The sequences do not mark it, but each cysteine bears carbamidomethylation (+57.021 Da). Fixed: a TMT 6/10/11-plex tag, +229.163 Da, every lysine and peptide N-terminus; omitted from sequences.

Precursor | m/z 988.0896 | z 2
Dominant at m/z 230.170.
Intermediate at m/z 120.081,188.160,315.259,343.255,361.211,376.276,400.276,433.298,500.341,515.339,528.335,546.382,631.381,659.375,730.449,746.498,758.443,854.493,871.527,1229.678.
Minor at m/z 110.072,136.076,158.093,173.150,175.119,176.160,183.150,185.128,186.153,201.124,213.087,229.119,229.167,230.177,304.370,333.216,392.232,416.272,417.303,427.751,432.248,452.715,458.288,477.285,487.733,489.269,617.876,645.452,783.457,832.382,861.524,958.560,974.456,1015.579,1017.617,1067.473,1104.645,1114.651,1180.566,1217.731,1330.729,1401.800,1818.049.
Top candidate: LGQMVLSGVDTVLGK
How sure: 99%
Elemental formula: C82[13C]8H157N19[15N]2O25S
Monoisotopic mass: 1974.1589 Da
Error: +2.9 ppm
Intensity explained: 69%
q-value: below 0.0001
Protein: Perilipin-3 (PLIN3, O60664)
Residues: 181-195
Order taken from the database: none
Annotated peaks: 230.170 whole tag, 659.375 b4+, 528.335 b3+, 758.443 b5+, 433.298 y2+, 546.382 y3+, 376.276 y1+, 631.381 a4+, 730.449 a5+, 343.255 b1+, 315.259 a1+, 400.276 b2+, 871.527 b6+, 500.341 a3+, 746.498 y5+, 1229.678 b10+, 1104.645 y9+, 861.524 y6+, 958.560 b7+, 1015.579 b8+, 1217.731 y10+, 1017.617 y8+, 1330.729 b11+, 645.452 y4+, 416.272 y2-NH3+, 201.124 int(LS), 1114.651 b9+

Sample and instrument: The sample analysed here came from Homo sapiens. Experimental condition: run type: fraction series; material: cells; fraction: 7. The digest was prepared with trypsin. For these measurements the instrument was Q Exactive HF and fragmentation was done by HCD.